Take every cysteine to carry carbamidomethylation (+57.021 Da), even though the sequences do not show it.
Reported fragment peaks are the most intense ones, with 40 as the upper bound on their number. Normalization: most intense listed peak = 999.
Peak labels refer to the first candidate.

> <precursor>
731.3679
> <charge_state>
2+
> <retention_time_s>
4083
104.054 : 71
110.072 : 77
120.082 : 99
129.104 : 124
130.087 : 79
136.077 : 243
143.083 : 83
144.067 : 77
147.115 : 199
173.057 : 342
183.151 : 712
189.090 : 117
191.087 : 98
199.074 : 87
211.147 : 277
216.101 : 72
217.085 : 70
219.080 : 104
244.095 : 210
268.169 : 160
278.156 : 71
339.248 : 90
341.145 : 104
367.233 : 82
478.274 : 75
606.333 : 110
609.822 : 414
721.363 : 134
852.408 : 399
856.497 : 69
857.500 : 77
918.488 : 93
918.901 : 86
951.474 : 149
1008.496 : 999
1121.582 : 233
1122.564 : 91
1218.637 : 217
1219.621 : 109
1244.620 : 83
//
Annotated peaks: 147.115 -> y1 | 278.156 -> y2 | 478.274 -> y4 | 606.333 -> y5 | 721.363 -> y6 | 852.408 -> y7 | 951.474 -> y8 | 1008.496 -> y9 | 1121.582 -> y10 | 1218.637 -> y11 | 609.822 -> y11^2+ | 173.057 -> b2 | 244.095 -> b3 | 341.145 -> b4 | 129.104 -> y1-18 | 130.087 -> y1-17 | 216.101 -> a3 | 183.151 -> internal-PI-28 | 211.147 -> internal-PI | 268.169 -> internal-PIG | 104.054 -> imm. M
Leading candidate: DGAPIGVMDQSLMK (confidence 0.99)
Mods: none
Elemental formula: C61H104N16O21S2
Mass error: +14.3 ppm
Intensity explained: 74%
Cleavages seen: 11 of 13
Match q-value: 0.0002
Species: Homo sapiens
Residues whose order the peaks leave open: D1-G2, S11-L12

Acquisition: Taxonomy: Homo sapiens. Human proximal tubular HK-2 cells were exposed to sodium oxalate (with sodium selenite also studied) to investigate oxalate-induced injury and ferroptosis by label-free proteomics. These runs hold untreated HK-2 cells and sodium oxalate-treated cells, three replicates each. Recorded for this sample: strain: HK-2; material: cells. The proteins were cleaved with trypsin. Spectra from Q Exactive, fragmentation method HCD.